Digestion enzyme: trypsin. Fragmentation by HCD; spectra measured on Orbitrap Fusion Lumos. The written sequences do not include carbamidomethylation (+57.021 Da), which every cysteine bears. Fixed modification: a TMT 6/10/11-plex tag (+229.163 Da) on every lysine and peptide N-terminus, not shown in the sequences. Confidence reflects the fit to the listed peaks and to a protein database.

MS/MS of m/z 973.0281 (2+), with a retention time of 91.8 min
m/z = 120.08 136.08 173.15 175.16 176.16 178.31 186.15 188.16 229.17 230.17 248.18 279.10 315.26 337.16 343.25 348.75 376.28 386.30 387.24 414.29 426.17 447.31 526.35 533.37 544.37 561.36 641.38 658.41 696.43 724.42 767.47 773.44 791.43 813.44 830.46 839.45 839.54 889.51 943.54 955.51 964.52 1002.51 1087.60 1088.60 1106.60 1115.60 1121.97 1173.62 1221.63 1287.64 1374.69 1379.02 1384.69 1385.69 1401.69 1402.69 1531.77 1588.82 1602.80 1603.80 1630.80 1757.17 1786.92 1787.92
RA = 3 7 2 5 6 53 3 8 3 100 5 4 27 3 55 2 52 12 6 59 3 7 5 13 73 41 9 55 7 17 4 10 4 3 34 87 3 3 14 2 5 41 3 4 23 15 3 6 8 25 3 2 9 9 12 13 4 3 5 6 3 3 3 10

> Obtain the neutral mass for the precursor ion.
Take the m/z, subtract 1.00728, multiply what remains by 2, and you get 1944.042 Da.

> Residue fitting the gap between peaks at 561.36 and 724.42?
With a residue mass of 163.06, tyrosine (Y) matches the gap of 163.06.

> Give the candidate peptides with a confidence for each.
LAFYDYIGN[Deamidated]NPAK 0.99

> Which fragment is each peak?
120.08 [imm(F)], 136.08 [imm(Y)], 230.17 [whole tag], 279.10 [internal YD], 315.26 [a1], 343.25 [b1], 376.28 [y1], 386.30 [a2], 414.29 [b2], 426.17 [internal FYD], 447.31 [y2], 526.35 [y3-18], 533.37 [a3], 544.37 [y3], 561.36 [b3], 641.38 [y4-17], 658.41 [y4], 696.43 [a4], 724.42 [b4], 773.44 [y5], 813.44 [y6-17], 830.46 [y6], 839.45 [b5], 943.54 [y7], 964.52 [precursor-17(2+)], 1002.51 [b6], 1087.60 [a7], 1088.60 [a7 isotope], 1106.60 [y8], 1115.60 [b7], 1221.63 [y9], 1287.64 [b9], 1384.69 [y10], 1385.69 [y10 isotope], 1401.69 [b10], 1402.69 [b10 isotope], 1531.77 [y11], 1602.80 [y12], 1603.80 [y12 isotope]

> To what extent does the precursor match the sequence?
The computed m/z is 973.0272; the error is therefore +0.9 ppm.

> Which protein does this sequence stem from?
Photosystem II CP47 reaction center protein (psbB, P56777), residues 309 to 321.